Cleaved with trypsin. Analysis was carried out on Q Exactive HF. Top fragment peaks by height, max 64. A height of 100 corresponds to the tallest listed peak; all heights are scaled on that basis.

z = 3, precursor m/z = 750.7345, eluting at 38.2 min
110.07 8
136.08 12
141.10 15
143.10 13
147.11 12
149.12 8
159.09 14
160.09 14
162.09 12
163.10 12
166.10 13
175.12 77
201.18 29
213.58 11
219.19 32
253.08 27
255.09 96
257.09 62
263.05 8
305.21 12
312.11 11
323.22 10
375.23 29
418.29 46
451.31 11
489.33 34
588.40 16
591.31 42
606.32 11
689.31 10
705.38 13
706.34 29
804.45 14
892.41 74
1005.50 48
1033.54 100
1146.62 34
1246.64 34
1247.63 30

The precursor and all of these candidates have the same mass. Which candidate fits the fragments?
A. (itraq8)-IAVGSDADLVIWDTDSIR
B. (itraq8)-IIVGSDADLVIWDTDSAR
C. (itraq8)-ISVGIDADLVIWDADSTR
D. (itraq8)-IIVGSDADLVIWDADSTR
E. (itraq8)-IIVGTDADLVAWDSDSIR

A, namely (itraq8)-IAVGSDADLVIWDTDSIR. Looking at matched b and y ions, we get 11 for A, 2 for B, 2 for C, 2 for D and 3 for E.

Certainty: very high, 99%
Fragment annotation:
ion	m/z
Imm-W	159.09
y1	175.12
tag ion	305.21
y3	375.23
b1	418.29
b2	489.33
b3	588.40
y5	591.31
y6-NH3	689.31
y6	706.34
y7	892.41
y8	1005.50
b8	1033.54
b9	1146.62